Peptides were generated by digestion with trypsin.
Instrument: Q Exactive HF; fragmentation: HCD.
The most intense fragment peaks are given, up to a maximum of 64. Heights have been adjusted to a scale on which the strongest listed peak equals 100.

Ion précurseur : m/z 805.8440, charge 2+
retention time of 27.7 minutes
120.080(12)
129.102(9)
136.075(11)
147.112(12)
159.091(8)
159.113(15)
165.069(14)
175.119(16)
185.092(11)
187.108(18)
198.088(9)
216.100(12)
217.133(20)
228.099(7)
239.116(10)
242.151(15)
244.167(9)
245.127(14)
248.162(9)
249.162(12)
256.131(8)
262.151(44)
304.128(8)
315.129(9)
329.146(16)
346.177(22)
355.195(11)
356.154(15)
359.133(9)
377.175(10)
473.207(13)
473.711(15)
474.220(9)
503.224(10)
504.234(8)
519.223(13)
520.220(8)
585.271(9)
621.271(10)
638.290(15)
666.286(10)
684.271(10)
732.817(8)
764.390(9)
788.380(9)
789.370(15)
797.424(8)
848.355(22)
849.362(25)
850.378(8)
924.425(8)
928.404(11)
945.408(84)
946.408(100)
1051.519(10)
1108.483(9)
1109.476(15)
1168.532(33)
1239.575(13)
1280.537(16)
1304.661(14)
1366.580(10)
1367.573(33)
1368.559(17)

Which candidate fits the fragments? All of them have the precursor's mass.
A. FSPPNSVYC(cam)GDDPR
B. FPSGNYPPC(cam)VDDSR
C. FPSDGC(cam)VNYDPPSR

Candidate B. Counting the matched b and y ions gives 2 for A, 11 for B and 4 for C.

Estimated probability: 0.99
Assignments: 120.080 = F immonium; 136.075 = Y immonium; 175.119 = y(1); 217.133 = a(2); 245.127 = b(2); 262.151 = y(2); 356.154 = int. PSGN; 377.175 = y(3); 473.207 = y(8)^2; 473.711 = y(8)^2 isotope; 503.224 = b(5); 519.223 = int. PSGNY; 638.290 = a(6); 666.286 = b(6); 848.355 = y(7); 945.408 = y(8); 946.408 = y(8) isotope; 1108.483 = y(9); 1366.580 = y(12)